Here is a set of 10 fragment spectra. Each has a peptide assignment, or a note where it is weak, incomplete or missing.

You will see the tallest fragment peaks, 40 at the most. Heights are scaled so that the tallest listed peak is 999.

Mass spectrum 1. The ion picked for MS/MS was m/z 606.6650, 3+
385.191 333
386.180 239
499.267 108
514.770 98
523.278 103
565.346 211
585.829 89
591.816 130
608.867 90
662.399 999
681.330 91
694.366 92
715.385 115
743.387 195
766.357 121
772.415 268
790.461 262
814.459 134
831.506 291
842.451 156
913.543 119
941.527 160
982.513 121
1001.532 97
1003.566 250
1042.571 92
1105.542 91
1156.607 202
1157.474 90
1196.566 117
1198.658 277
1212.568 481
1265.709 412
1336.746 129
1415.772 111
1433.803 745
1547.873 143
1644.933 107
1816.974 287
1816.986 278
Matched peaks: 662.399 is y6, 1433.803 is y14, 1265.709 is y12, 385.191 is b3, 790.461 is y7, 565.346 is y5, 1156.607 is b11, 1336.746 is y13, 715.385 is b14-H2O²⁺, 514.770 is b10²⁺
Matches:
1. (carb)-MPLPAPALGHQPPPVPR (35%)
2. other (65%)
Neutral mass: 1816.973 Da

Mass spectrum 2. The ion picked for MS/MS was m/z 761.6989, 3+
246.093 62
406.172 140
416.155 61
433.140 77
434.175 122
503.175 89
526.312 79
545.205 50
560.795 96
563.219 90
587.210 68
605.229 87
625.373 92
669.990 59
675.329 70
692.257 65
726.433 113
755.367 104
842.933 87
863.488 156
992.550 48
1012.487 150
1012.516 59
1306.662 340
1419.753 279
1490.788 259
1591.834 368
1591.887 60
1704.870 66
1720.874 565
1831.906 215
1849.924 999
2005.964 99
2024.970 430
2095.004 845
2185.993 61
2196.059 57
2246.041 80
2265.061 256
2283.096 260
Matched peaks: none made
Matches: unknown
Neutral mass: 2282.075 Da

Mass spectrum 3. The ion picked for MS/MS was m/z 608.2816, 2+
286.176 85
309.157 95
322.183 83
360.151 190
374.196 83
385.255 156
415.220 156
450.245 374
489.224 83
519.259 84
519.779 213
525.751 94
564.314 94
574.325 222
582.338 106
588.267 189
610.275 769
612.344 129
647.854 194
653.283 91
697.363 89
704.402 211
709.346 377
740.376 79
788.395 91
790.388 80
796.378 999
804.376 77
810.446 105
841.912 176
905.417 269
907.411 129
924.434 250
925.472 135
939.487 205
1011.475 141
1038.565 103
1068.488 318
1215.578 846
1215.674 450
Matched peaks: 796.378 is y7, 610.275 is y5, 709.346 is y6, 450.245 is y4, 1068.488 is y10, 924.434 is y8, 360.151 is internal GSQS, 1011.475 is y9, 907.411 is y8-NH3, 322.183 is y2
Matches:
1. FGSQSVC(cam)GAFR (99%)
Modified residues: carbamidomethylation on C7
Calculated mass: 1214.5502 Da
Precursor mass error: -1.3 ppm
Neutral mass: 1214.549 Da
Peptide ends: one end was not made by the enzyme

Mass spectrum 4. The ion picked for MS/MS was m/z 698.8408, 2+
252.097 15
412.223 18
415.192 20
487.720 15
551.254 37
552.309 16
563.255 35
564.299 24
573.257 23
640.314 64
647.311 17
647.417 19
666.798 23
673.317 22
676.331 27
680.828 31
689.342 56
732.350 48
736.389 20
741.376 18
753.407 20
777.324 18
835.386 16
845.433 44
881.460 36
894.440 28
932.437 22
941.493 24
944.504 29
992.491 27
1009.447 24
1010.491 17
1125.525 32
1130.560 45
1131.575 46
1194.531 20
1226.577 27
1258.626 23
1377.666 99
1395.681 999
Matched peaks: 640.314 is y5, 881.460 is y8, 1125.525 is y10, 894.440 is b8, 1226.577 is y11, 992.491 is y9-H2O, 573.257 is b5, 753.407 is y6, 1010.491 is y9
Matches:
1. (cam)-LTDEGAIHVNDR (40%)
2. other (60%)
Neutral mass: 1395.667 Da

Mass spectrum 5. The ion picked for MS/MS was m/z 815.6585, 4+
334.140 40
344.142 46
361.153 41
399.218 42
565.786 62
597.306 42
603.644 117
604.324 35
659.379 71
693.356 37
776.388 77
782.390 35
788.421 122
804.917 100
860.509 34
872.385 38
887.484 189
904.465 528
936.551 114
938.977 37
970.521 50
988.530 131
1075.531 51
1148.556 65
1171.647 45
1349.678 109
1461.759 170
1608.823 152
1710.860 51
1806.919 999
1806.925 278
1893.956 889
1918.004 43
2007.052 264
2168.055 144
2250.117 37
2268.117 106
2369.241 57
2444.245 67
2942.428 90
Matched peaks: 1893.956 is y16-H2O, 1806.925 is b16, 887.484 is b8, 988.530 is b9, 788.421 is b7, 659.379 is b6, 1148.556 is b10, 970.521 is b9-H2O, 399.218 is b4, 361.153 is internal VTC(cam), 334.140 is internal GEF
Matches:
1. LVGEFLEVTC(cam)ISPTFIC(cam)DHPQIM(cam)SPLAK (30%)
2. LVGEFLEVTC(cam)ISPTFIC(cam)DH(cam)PQIMSPLAK (5%)
3. other (65%)
Too few site-determining ions to place the modification firmly.
Neutral mass: 3258.605 Da

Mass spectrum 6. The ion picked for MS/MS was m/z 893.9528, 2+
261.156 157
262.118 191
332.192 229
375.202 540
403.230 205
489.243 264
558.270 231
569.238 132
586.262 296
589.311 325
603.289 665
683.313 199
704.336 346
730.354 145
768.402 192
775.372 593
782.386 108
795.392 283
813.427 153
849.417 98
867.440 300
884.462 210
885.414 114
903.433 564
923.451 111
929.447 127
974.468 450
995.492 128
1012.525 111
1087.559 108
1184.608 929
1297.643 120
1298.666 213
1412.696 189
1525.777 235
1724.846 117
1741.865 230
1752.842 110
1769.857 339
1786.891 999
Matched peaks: 775.372 is y7, 903.433 is y8, 974.468 is y9, 704.336 is y6, 589.311 is y5, 867.440 is b8-NH3, 795.392 is b7-H2O, 884.462 is b8, 813.427 is b7, 995.492 is b9-NH3, 1297.643 is y12-H2O, 885.414 is y8-H2O, 1012.525 is b9
Matches:
1. LTQERGQAQADLAQ(deam)EK (70%)
2. other (30%)
Neutral mass: 1785.891 Da

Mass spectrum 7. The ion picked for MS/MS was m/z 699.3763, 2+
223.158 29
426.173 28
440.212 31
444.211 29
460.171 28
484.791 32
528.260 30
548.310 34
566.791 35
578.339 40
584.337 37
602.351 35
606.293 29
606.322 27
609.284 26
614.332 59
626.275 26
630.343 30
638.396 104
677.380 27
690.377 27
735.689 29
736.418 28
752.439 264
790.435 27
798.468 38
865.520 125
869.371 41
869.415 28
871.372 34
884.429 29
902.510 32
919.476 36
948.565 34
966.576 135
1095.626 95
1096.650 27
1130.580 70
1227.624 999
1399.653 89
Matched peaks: 752.439 is y6, 966.576 is y8, 865.520 is y7, 638.396 is y5, 1095.626 is y9, 548.310 is y9²⁺, 948.565 is y8-H2O
Matches:
1. ETAETLNQLHIK picked at isotope +1 (90%)
Modified residues: none
Calculated mass: 1395.7358 Da
Neutral mass: 1396.738 Da (M+1 peak)

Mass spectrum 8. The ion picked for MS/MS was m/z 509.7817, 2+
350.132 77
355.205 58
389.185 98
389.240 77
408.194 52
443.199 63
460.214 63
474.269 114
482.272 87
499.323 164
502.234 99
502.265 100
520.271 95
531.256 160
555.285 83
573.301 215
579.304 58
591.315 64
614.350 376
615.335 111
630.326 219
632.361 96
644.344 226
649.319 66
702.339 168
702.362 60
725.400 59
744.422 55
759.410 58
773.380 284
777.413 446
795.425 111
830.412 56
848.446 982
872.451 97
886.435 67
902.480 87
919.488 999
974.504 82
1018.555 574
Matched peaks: none made
Matches: unassigned
Neutral mass: 1017.549 Da

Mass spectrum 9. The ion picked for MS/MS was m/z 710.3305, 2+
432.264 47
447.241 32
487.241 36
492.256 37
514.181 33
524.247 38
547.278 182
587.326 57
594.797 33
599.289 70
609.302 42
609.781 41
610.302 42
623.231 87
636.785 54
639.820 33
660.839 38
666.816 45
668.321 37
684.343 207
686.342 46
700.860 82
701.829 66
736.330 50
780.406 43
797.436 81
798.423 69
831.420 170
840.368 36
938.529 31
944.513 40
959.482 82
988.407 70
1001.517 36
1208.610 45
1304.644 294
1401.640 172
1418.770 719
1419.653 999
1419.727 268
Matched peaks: 1419.653 is prec, 684.343 is y6, 547.278 is y5, 623.231 is b6, 797.436 is y7, 988.407 is b9, 701.829 is prec-NH3²⁺, 736.330 is b7, 432.264 is y4, 666.816 is y12²⁺, 780.406 is y7-NH3, 609.302 is y11²⁺, 944.513 is y8, 492.256 is y9-H2O²⁺, 1001.517 is y9
Matches:
1. SDTDGFIHDSGLR (99%)
Modified residues: none
Calculated mass: 1418.6426 Da
Precursor mass error: +2.7 ppm
Neutral mass: 1418.646 Da
Peptide ends: one end was not made by the enzyme

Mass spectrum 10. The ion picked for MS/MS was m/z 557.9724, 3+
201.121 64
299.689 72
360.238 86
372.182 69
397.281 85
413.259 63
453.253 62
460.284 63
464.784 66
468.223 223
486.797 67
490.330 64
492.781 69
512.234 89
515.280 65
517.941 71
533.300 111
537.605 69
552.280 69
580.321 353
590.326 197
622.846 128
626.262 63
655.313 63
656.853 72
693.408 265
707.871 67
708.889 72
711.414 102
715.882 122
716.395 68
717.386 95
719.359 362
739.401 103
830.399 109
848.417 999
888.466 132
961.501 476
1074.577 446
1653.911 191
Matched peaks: 848.417 is y6, 961.501 is y7, 1074.577 is y8, 719.359 is y5, 580.321 is b5-H2O, 693.408 is b6-H2O, 468.223 is b4-NH3, 590.326 is y4, 622.846 is y10²⁺, 715.882 is y11²⁺, 830.399 is y6-H2O, 711.414 is b6, 360.238 is y2, 397.281 is internal GLLI
Matches:
1. QLWGLLIEETEK(cam)R (65%)
2. QLWGLLIEETE(cam)KR (5%)
3. other (30%)
Too few site-determining ions to place the modification firmly.
Neutral mass: 1670.895 Da

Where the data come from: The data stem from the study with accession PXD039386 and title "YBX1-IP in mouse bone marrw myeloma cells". Sample: Mus musculus. Cell lysis, YBX1 immunoprecipitation, SDS-PAGE, in-gel reduction (DTT), alkylation (iodoacetamide) and trypsin digestion, peptide extraction with acetonitrile/formic acid; LC-MS/MS on Q Exactive HF. Conditions of this sample: material: bone marrow myeloma cells; treatment: immunoprecipitation with anti-YBX1 antibody; extract: YBX1 immunoprecipitate, in-gel trypsin digest. Protein digestion was performed with trypsin. These are CID spectra acquired on Q Exactive HF.